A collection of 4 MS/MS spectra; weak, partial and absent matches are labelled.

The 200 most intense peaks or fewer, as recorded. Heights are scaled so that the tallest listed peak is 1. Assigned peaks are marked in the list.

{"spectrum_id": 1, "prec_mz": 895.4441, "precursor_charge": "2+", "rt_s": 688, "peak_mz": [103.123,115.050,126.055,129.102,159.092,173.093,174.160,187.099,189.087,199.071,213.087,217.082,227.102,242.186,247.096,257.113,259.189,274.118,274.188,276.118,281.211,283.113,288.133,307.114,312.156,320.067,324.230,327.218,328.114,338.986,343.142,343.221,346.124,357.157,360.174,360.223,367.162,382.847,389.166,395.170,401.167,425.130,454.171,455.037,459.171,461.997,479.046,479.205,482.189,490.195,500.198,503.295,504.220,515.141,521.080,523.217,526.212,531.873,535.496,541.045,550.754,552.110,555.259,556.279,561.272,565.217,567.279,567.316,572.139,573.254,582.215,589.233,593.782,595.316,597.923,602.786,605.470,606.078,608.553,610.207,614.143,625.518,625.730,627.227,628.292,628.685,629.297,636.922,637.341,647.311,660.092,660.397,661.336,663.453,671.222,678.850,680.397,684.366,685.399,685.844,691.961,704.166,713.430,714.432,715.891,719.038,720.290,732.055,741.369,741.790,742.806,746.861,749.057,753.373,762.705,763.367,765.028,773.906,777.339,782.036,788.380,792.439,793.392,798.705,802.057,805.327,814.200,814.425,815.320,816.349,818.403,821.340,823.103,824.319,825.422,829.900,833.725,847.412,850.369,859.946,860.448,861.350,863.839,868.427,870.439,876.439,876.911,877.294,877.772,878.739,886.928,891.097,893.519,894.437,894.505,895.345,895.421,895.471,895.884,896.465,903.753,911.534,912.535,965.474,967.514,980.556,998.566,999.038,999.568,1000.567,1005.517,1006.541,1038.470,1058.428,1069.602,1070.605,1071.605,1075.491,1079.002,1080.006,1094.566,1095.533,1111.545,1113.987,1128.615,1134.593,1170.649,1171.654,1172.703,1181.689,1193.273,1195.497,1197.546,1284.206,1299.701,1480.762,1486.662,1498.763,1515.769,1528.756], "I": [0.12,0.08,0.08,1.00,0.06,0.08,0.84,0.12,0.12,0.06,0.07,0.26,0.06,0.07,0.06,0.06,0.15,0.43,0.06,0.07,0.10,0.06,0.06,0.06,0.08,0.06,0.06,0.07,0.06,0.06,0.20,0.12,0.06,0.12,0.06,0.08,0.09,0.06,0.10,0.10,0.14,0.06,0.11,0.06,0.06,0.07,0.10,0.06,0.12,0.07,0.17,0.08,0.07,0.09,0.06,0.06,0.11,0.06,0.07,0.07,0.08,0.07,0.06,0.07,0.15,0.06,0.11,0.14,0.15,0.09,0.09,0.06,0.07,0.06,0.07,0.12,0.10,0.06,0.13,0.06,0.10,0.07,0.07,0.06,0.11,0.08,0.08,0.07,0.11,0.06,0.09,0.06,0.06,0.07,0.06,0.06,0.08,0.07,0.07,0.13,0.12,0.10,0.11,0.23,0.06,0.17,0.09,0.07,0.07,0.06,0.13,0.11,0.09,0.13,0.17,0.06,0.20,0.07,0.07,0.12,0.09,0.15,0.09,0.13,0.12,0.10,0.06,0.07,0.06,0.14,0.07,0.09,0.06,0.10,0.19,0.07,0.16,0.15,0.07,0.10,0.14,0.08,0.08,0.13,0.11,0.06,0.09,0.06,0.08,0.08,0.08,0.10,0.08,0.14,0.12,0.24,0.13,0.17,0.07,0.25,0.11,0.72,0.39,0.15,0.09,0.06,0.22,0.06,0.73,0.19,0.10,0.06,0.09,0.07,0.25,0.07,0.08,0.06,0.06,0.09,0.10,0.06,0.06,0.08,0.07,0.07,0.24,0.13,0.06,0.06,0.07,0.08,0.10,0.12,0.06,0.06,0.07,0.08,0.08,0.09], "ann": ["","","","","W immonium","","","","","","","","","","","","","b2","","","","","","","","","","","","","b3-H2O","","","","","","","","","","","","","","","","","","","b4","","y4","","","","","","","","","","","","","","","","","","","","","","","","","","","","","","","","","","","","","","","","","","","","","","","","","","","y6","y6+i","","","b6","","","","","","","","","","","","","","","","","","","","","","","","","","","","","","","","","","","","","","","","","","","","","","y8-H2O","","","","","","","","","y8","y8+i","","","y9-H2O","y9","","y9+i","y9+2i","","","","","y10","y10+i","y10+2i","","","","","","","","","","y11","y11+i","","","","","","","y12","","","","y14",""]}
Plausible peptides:
  SWSEETASPTPLLSQR with an M+1 precursor, probability 0.90
Mods: none
Formula: C77H121N21O28
Stretches of unproven order: S1-W2, S3-E4, P9-T10, P11-L12, L13-R16

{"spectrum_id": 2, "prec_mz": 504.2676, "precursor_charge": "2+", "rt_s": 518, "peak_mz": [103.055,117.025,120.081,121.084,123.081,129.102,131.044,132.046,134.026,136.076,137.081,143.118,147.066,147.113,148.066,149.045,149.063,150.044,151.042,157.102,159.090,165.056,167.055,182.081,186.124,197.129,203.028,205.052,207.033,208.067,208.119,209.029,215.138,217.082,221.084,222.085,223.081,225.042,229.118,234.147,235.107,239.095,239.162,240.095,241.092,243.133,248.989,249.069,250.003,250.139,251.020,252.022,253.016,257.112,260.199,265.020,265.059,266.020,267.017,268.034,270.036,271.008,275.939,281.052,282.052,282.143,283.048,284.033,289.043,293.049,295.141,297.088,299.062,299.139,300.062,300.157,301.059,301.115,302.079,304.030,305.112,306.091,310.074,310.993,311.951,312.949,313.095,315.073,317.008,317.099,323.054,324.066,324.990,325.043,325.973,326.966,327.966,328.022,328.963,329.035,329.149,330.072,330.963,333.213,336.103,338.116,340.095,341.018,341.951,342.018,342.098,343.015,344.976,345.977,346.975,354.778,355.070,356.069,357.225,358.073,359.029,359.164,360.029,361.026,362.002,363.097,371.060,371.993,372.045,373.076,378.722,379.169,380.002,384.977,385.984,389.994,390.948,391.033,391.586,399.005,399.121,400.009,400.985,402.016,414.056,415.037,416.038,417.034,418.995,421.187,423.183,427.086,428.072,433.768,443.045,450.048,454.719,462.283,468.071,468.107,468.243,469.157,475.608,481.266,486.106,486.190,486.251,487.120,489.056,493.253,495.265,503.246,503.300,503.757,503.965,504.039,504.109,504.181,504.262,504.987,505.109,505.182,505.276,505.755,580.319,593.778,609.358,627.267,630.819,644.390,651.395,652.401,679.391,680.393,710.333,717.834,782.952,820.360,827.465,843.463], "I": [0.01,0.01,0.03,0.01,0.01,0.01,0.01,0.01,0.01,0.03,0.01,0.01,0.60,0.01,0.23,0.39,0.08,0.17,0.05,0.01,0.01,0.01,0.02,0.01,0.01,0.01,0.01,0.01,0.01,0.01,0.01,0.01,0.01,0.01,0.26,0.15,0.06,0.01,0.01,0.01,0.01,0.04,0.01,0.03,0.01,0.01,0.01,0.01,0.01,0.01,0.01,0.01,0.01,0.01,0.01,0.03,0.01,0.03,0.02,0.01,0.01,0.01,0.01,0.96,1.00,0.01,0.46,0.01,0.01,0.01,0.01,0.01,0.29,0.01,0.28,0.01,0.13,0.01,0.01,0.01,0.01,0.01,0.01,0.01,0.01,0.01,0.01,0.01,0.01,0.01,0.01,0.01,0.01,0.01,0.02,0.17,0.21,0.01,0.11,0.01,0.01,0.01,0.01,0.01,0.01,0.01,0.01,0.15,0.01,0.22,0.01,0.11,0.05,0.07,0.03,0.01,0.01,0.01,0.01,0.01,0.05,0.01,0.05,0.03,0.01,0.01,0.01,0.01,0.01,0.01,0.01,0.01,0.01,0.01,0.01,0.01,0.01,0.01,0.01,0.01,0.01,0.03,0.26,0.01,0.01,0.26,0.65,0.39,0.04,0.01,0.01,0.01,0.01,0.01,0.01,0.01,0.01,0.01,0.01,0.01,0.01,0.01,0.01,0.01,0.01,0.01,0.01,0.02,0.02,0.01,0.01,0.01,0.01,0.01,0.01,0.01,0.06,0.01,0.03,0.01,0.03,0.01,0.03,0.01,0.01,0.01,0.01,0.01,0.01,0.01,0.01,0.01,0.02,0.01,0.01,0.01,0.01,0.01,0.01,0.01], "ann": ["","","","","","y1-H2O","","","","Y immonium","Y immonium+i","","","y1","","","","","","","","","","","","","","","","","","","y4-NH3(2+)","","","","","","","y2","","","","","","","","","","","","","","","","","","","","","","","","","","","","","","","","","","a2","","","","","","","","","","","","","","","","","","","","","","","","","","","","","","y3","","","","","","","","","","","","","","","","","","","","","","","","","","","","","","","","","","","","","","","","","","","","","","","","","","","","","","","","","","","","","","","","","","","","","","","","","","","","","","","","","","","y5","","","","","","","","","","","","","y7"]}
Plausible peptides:
  YYAYLVSK with an M+1 precursor, probability 0.30

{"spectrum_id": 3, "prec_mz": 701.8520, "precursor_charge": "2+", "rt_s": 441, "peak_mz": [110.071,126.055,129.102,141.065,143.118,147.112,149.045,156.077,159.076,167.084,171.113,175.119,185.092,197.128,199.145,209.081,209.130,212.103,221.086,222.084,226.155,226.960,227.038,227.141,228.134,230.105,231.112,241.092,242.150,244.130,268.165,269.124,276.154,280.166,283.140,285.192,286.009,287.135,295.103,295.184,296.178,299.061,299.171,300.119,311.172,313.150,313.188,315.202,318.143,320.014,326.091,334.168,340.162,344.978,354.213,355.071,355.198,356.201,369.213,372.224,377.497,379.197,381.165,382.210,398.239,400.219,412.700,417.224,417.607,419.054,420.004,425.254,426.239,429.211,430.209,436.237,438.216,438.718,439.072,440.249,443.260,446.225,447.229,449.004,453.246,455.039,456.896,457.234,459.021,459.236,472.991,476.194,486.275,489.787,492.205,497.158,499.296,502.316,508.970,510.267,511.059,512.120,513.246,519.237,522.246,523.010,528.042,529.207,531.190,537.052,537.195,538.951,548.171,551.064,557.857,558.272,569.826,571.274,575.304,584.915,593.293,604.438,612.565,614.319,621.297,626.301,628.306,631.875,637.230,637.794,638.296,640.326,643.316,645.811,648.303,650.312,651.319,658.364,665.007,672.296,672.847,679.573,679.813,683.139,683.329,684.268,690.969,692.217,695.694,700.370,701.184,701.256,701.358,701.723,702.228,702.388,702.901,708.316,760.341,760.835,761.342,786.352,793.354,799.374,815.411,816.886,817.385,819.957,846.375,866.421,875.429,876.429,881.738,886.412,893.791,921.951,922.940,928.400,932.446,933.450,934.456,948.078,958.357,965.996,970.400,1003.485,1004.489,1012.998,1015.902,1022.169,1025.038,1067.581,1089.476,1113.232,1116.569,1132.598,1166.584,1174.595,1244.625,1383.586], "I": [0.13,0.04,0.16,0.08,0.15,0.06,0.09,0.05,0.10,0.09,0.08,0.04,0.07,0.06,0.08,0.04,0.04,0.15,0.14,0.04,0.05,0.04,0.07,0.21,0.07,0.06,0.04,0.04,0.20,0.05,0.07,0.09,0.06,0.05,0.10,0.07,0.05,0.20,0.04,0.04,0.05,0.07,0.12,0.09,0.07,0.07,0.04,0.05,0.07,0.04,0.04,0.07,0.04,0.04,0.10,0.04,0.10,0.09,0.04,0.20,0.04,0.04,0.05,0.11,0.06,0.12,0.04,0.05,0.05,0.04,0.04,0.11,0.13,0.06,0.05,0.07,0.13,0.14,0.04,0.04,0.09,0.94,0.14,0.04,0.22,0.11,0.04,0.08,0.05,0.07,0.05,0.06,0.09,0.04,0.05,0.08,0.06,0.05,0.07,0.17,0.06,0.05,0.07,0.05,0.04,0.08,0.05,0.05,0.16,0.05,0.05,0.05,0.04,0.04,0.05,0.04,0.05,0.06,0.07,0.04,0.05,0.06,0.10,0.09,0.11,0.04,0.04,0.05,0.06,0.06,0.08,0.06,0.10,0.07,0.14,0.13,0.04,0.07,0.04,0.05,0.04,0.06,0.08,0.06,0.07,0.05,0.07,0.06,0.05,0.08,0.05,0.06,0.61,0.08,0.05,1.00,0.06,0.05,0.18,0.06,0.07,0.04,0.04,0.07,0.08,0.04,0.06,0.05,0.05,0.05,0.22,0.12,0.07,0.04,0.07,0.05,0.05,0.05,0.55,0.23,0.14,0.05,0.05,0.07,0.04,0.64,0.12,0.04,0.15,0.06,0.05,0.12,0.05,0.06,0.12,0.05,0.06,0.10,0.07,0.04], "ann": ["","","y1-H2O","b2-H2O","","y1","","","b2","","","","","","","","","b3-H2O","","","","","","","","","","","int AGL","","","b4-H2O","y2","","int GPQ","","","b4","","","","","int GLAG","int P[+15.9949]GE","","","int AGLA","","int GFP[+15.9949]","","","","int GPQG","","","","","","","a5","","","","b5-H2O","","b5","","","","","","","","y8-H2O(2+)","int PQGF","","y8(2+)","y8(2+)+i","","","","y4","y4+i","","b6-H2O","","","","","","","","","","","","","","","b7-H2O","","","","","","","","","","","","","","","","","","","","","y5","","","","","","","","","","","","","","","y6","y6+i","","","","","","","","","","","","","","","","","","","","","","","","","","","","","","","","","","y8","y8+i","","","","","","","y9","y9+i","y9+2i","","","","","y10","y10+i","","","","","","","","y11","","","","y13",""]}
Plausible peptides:
  GTAGLAGPQGFP[+15.9949]GEK, probability 0.75

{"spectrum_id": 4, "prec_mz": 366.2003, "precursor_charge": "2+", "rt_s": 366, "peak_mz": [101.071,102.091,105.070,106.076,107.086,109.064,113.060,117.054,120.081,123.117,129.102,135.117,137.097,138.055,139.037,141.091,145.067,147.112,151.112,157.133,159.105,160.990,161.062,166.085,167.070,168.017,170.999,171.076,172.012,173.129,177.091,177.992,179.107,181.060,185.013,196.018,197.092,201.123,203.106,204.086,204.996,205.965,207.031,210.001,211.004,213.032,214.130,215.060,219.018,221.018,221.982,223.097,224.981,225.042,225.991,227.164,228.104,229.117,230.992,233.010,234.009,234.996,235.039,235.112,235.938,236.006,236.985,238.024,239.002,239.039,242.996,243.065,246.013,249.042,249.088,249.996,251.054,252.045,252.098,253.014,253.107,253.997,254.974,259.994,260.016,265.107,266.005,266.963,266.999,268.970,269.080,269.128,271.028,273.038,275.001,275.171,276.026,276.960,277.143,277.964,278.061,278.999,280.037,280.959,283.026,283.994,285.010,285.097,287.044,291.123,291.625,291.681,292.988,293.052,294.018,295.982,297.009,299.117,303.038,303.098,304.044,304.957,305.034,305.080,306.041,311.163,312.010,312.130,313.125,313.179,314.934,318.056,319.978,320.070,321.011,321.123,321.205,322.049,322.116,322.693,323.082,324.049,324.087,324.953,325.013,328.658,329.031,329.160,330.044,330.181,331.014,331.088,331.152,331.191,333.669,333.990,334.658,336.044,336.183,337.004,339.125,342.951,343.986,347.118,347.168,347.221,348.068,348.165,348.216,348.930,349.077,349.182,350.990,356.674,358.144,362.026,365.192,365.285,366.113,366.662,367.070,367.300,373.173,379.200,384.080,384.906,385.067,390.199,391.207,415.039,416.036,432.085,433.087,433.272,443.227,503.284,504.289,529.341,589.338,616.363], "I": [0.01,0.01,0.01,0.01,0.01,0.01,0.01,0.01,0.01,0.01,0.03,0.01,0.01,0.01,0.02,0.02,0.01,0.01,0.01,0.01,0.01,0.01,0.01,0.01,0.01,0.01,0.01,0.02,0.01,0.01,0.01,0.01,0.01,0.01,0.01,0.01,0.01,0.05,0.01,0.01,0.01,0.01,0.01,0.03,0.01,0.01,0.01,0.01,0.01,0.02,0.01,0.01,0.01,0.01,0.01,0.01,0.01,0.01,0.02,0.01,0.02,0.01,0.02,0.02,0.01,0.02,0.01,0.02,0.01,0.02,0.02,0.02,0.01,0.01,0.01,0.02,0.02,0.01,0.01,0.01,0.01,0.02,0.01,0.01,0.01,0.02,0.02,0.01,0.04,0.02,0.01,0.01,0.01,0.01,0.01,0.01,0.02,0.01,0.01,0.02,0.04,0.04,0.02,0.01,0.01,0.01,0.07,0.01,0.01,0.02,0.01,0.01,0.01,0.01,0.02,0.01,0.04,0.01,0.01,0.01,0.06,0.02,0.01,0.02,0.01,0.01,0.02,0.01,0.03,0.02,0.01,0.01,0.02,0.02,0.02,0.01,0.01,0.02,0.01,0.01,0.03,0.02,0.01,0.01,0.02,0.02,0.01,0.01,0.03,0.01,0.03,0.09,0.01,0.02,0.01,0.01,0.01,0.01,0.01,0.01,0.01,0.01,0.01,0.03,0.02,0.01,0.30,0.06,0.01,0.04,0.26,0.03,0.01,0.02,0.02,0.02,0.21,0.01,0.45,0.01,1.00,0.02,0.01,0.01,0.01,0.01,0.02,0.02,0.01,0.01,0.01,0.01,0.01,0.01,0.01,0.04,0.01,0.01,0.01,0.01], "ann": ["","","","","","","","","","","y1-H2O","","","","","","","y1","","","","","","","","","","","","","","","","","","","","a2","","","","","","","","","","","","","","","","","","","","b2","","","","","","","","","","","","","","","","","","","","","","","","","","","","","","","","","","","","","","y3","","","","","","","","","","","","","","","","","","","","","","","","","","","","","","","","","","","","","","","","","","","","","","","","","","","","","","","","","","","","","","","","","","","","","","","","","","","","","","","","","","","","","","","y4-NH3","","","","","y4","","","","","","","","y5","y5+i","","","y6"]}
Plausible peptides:
  DLIN[+0.9840]GAK, probability 0.35

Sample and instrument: Sample origin: Drosophila melanogaster. The study checks the specificity of a polyclonal anti-Hsc70-4 antibody in Drosophila S2 cells. Proteins were immunoprecipitated with anti-Hsc70-4 or a control IgG from S2naive cells, which do not take up dsRNA, and from S2Xpress cells, which were adapted to protein-free medium and do take it up. Co-precipitated proteins were identified by LC-MS/MS. The sample: material: cells. For digestion, trypsin was used. Which instrument and fragmentation? Q Exactive HF and HCD.